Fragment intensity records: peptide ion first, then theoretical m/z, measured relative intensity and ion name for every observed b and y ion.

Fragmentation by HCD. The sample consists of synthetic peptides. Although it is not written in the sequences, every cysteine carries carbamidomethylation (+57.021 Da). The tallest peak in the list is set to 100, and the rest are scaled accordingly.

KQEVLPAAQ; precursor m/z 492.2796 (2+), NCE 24
147.076 ... 100% <y1>, 218.114 ... 50% <y2>, 257.161 ... 2% <b2>, 289.151 ... 4% <y3>
348.208 ... 10% <b6++>, 383.727 ... 11% <b7++>, 386.203 ... 87% <y4>, 419.245 ... 11% <b8++>
485.272 ... 16% <b4>, 499.287 ... 19% <y5>, 598.356 ... 70% <y6>, 695.409 ... 4% <b6>
766.446 ... 52% <b7>, 837.483 ... 83% <b8>

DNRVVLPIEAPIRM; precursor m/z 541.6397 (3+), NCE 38
150.058 ... 2% <y1>, 258.652 ... 16% <y4++>, 292.661 ... 3% <b5++>, 306.159 ... 8% <y2>
349.203 ... 4% <b6++>, 386.178 ... 12% <b3>, 397.730 ... 17% <b7++>, 419.243 ... 7% <y3>
463.760 ... 5% <y8++>, 485.247 ... 22% <b4>, 516.296 ... 53% <y4>, 584.315 ... 56% <b5>
587.333 ... 52% <y5>, 697.399 ... 100% <b6>, 716.376 ... 80% <y6>, 794.452 ... 2% <b7>
829.460 ... 21% <y7>, 907.536 ... 9% <b8>, 926.513 ... 21% <y8>, 1036.579 ... 5% <b9>

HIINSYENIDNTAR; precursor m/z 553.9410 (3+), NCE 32
175.119 ... 8% <y1>, 246.156 ... 6% <y2>, 251.150 ... 24% <b2>, 283.158 ... 2% <b5++>
345.182 ... 2% <y6++>, 347.204 ... 7% <y3>, 364.234 ... 11% <b3>, 364.690 ... 2% <b6++>
429.211 ... 1% <b7++>, 461.247 ... 40% <y4>, 478.277 ... 14% <b4>, 565.309 ... 51% <b5>
576.274 ... 100% <y5>, 689.358 ... 23% <y6>, 728.373 ... 16% <b6>, 803.401 ... 39% <y7>
857.415 ... 19% <b7>, 932.443 ... 19% <y8>, 971.458 ... 24% <b8>

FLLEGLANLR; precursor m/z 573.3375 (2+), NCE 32
175.119 ... 11% <y1>, 261.160 ... 76% <b2>, 288.203 ... 3% <y2>, 374.244 ... 9% <b3>
402.246 ... 5% <y3>, 443.261 ... 3% <y8++>, 473.283 ... 18% <y4>, 503.286 ... 2% <b4>
560.308 ... 1% <b5>, 586.367 ... 11% <y5>, 643.389 ... 80% <y6>, 772.431 ... 82% <y7>
885.515 ... 100% <y8>, 998.599 ... 6% <y9>

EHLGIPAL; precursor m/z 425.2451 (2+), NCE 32
132.102 ... 51% <y1>, 203.139 ... 8% <y2>, 267.109 ... 33% <b2>, 300.192 ... 23% <y3>
324.179 ... 5% <b6++>, 380.193 ... 23% <b3>, 437.214 ... 51% <b4>, 550.298 ... 100% <b5>
647.351 ... 5% <b6>, 718.388 ... 7% <b7>

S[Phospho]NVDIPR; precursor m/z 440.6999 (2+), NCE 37
175.119 ... 46% <y1>, 272.172 ... 76% <y2>, 282.049 ... 2% <b2>, 385.256 ... 100% <y3>
500.283 ... 93% <y4>, 599.351 ... 25% <y5>, 713.394 ... 4% <y6>

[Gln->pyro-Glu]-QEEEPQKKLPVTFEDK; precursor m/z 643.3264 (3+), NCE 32
147.113 ... 13% <y1>, 241.082 ... 52% <b2>, 262.140 ... 33% <y2>, 370.124 ... 31% <b3>
391.182 ... 9% <y3>, 418.213 ... 45% <y7++>, 474.755 ... 3% <y8++>, 490.738 ... 1% <b8++>
499.167 ... 8% <b4>, 547.280 ... 28% <b9++>, 595.806 ... 2% <b10++>, 602.850 ... 4% <y10++>
639.298 ... 49% <y5>, 645.340 ... 1% <b11++>, 666.880 ... 2% <y11++>, 715.406 ... 37% <y12++>
724.278 ... 1% <b6>, 738.367 ... 19% <y6>, 769.398 ... 1% <b13++>, 779.927 ... 1% <y13++>
833.920 ... 2% <b14++>, 835.420 ... 100% <y7>, 844.449 ... 3% <y14++>, 852.373 ... 1% <b7>
891.433 ... 4% <b15++>, 948.504 ... 9% <y8>, 980.468 ... 19% <b8>, 1076.599 ... 7% <y9>
1093.552 ... 13% <b9>, 1204.694 ... 4% <y10>, 1289.674 ... 1% <b11>

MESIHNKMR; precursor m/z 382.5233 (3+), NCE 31
175.119 ... 27% <y1>, 261.090 ... 6% <b2>, 274.652 ... 2% <y4++>, 306.159 ... 12% <y2>
343.182 ... 100% <y5++>, 348.122 ... 2% <b3>, 399.724 ... 13% <y6++>, 434.254 ... 23% <y3>
443.240 ... 32% <y7++>, 507.761 ... 23% <y8++>, 548.297 ... 74% <y4>, 685.356 ... 59% <y5>
798.440 ... 4% <y6>, 840.403 ... 1% <b7>, 885.472 ... 2% <y7>

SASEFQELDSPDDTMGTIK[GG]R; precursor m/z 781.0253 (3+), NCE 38
159.076 ... 27% <b2>, 175.119 ... 25% <y1>, 246.108 ... 10% <b3>, 375.151 ... 5% <b4>
417.257 ... 16% <y2>, 530.341 ... 15% <y3>, 624.306 ... 7% <y10++>, 631.389 ... 15% <y4>
688.410 ... 100% <y5>, 819.451 ... 37% <y6>, 892.405 ... 2% <b8>, 920.498 ... 32% <y7>
1035.525 ... 23% <y8>, 1150.552 ... 19% <y9>, 1247.605 ... 30% <y10>, 1334.637 ... 12% <y11>
1449.664 ... 10% <y12>

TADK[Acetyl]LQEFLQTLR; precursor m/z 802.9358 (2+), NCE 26
173.092 ... 6% <b2>, 175.119 ... 11% <y1>, 288.119 ... 5% <b3>, 288.203 ... 9% <y2>
389.251 ... 25% <y3>, 458.225 ... 32% <b4>, 517.309 ... 28% <y4>, 571.309 ... 25% <b5>
630.393 ... 25% <y5>, 659.380 ... 8% <y10++>, 699.367 ... 9% <b6>, 716.893 ... 6% <y11++>
777.462 ... 34% <y6>, 828.410 ... 9% <b7>, 906.504 ... 50% <y7>, 975.478 ... 7% <b8>
1034.563 ... 100% <y8>, 1088.562 ... 6% <b9>, 1147.647 ... 50% <y9>, 1216.621 ... 3% <b10>
1317.753 ... 6% <y10>, 1432.779 ... 7% <y11>

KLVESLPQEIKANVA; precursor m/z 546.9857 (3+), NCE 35
189.123 ... 17% <y2>, 242.186 ... 17% <b2>, 279.168 ... 2% <b5++>, 303.166 ... 2% <y3>
341.255 ... 16% <b3>, 374.203 ... 4% <y4>, 384.237 ... 2% <b7++>, 436.745 ... 3% <y8++>
448.266 ... 2% <b8++>, 470.297 ... 14% <b4>, 485.272 ... 78% <y9++>, 502.298 ... 22% <y5>
512.787 ... 7% <b9++>, 541.814 ... 1% <y10++>, 557.329 ... 37% <b5>, 615.382 ... 21% <y6>
633.377 ... 1% <b11++>, 668.895 ... 10% <b12++>, 670.413 ... 100% <b6>, 725.917 ... 30% <b13++>
744.425 ... 21% <y7>, 767.466 ... 5% <b7>, 775.451 ... 3% <b14++>, 872.484 ... 7% <y8>
895.525 ... 7% <b8>, 969.536 ... 6% <y9>, 1024.567 ... 9% <b9>, 1137.651 ... 8% <b10>